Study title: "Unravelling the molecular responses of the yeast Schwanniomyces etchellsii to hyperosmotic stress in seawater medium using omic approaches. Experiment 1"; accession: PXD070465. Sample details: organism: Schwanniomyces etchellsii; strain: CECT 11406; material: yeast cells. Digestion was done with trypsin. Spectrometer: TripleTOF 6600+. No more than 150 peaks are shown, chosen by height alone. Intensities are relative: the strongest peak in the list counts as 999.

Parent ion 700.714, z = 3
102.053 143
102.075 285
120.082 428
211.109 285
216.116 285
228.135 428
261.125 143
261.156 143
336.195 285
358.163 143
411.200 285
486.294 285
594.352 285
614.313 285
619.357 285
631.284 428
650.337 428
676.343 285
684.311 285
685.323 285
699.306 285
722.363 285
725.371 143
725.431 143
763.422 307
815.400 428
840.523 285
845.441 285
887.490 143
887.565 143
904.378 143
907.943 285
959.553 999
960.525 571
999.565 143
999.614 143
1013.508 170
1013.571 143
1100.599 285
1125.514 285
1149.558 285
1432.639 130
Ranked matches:
#1 ELDAMAALVVQPVLSDISTK (confidence 90%)
PTMs: none; Molecular formula: C92H158N22O31S; Intensity explained: 26%; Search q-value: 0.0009; Neutral mass: 2099.120 Da; Residues the ladder does not order: E1-D3, A4-A6, A7-L8, V9-Q11, P12-V13, S15-K20
Fragment ions: y9 = 959.55; b6 = 631.28; y6 = 650.34; b8 = 815.40; y7 = 763.42; b7-H2O = 684.31; b3 = 358.16